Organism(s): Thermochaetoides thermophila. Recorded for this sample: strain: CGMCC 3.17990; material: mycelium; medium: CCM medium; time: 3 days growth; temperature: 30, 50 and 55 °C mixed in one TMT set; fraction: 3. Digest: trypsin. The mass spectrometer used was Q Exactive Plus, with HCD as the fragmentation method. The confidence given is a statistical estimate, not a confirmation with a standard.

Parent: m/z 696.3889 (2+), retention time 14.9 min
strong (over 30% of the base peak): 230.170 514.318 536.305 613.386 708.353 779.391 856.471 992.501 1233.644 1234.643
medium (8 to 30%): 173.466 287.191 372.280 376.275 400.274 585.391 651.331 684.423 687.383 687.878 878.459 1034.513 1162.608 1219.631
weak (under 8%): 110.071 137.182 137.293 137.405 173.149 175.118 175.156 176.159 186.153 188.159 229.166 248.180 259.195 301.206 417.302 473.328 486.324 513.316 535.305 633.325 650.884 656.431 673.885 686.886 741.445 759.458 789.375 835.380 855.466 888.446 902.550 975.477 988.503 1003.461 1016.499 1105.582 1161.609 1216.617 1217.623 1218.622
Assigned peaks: 376.275 is y1 | 536.305 is y2 | 651.331 is y3 | 708.353 is y4 | 779.391 is y5 | 878.459 is y6 | 992.501 is y7 | 1105.582 is y8 | 287.191 is b1 | 400.274 is b2 | 514.318 is b3 | 613.386 is b4 | 684.423 is b5 | 741.445 is b6 | 856.471 is b7 | 1016.499 is b8 | 633.325 is y3-18 | 975.477 is y7-17 | 259.195 is a1 | 372.280 is a2 | 486.324 is a3 | 585.391 is a4 | 656.431 is a5 | 988.503 is a8 | 687.383 is prec-18^2+ | 687.878 is prec-17^2+ | 230.170 is tag ion
Candidate: [TMT6plex]-GINVAGDC[Carbamidomethyl]K[TMT6plex], probability 0.99
PTMs: a TMT 6/10/11-plex tag on the N-terminus, carbamidomethylation on C8 and a TMT 6/10/11-plex tag on K9
Chemical formula: C53[13C]8H104N14[15N]2O18S
Precursor error: -0.8 ppm
Intensity explained: 67%
Bond coverage: 8 of 8
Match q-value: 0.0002
Organism: Chaetomium thermophilum
Order taken from the database: none